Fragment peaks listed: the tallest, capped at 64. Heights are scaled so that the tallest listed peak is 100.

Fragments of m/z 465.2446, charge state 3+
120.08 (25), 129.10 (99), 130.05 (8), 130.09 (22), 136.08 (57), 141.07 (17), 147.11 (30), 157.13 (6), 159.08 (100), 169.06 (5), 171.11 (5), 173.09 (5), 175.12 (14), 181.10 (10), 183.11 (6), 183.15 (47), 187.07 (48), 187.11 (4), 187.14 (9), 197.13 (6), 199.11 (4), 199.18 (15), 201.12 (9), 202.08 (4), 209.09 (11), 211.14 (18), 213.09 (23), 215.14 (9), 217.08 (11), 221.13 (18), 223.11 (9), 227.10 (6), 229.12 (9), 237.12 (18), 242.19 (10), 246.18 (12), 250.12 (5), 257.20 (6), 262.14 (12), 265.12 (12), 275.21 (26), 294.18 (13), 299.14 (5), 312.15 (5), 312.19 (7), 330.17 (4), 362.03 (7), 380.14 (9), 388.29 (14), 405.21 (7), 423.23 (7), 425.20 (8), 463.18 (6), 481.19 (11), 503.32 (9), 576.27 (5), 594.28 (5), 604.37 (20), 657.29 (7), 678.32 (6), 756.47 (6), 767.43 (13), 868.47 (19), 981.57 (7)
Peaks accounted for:
| m/z | ion |
|---|---|
| 147.11 | y1 +K |
| 275.21 | y2 +K |
| 388.29 | y3 +I |
| 503.32 | y4 +D |
| 604.37 | y5 +T |
| 767.43 | y6 +Y |
| 868.47 | y7 +T |
| 981.57 | y8 +L |
| 187.07 | b2 +DA |
| 129.10 | y1-H2O |
| 130.09 | y1-NH3 |
| 257.20 | y2-H2O |
| 169.06 | b2-H2O |
| 159.08 | a2 |
| 294.18 | PLT-H2O internal |
| 312.15 | TDI-H2O internal |
| 312.19 | PLT internal |
| 330.17 | TDI internal |
| 380.14 | YTD internal |
| 481.19 | TYTD internal |
| 136.08 | imm. Y |
First choice: DAEPLTYTDIKK
Confidence in the match: 0.99
Alternative assignments: none close
PTMs: none | Chemical formula: C62H100N14O22 | Monoisotopic mass: 1392.7137 Da | Precursor mass error: -1.2 ppm | Explained intensity: 54% | Bond coverage: 9 of 11 | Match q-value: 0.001 | Source protein: Tyrosine--tRNA ligase (AA0117_g8233, A0A177D6F3) | Position in protein: 330-341 | Residues whose order the peaks leave open: D1-A2, E3-P4

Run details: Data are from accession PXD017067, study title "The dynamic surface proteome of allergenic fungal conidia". The sample: organism: Alternaria alternata; material: resting conidia. Protease used: trypsin. Acquisition instrument: Q Exactive.